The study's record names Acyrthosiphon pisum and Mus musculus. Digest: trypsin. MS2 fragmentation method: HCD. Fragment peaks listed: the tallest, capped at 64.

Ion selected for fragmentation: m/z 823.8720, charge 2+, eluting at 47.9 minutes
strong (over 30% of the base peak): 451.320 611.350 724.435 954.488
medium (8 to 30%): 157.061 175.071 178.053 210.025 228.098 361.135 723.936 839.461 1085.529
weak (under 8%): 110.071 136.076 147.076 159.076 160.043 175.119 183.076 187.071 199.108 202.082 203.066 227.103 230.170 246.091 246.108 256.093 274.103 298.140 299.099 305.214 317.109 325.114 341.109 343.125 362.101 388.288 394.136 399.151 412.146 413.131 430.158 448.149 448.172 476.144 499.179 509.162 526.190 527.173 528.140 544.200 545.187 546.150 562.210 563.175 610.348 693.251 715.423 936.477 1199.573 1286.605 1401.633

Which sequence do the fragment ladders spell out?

The precursor m/z of 823.8720 at charge 2+ translates to a neutral mass of 1645.729 Da.

Take water plus a proton (19.018) as the start and read the y series from the C-terminus:
y1 451.320: +432.302 = K(+304.21)
y2 611.350: +160.030 = C(+57.02)
y3 724.435: +113.085 = L/I
y4 839.461: +115.026 = D
y5 954.488: +115.027 = D
y6 1085.529: +131.041 = M
y7 1199.573: +114.044 = N
y8 1286.605: +87.032 = S
y9 1401.633: +115.028 = D
Between the last y ion and the whole peptide (MH+): 245.10 = a gap of unknown composition

b ions: N-terminus first, starting mass one proton (1.007):
b2 175.071: +174.064 = tentatively S + S
b3 246.108: +71.037 = A
b4 361.135: +115.027 = D
b5 448.172: +87.037 = S
b6 562.210: +114.038 = N
b7 693.251: +131.041 = M

Result: [gap 174.064]ADSNMDDLC(+57.02)K(+304.21), incomplete where a mass is shown. Mass does not tell L from I, so L stands for either.

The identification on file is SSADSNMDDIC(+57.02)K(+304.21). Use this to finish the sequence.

Gap 174.064 -> SS (174.064)
Its calculated mass is 1645.725 Da, and the precursor gives 1645.729.

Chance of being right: 99%
Fragment annotation:
451.320 y1
611.350 y2
724.435 y3
839.461 y4
954.488 y5
1085.529 y6
1199.573 y7
1286.605 y8
1401.633 y9
175.071 b2
246.108 b3
361.135 b4
448.172 b5
562.210 b6
693.251 b7
936.477 y5-H2O
157.061 b2-H2O
228.098 b3-H2O
343.125 b4-H2O
430.158 b5-H2O
544.200 b6-H2O
545.187 b6-NH3
147.076 a2
159.076 int. SA
187.071 int. AD
202.082 int. SN
203.066 int. DS
246.091 int. NM
256.093 int. SAD-H2O
274.103 int. SAD
299.099 int. DSN-H2O
317.109 int. DSN
362.101 int. MDD
448.149 int. DSNM
476.144 int. NMDD
305.214 tag ion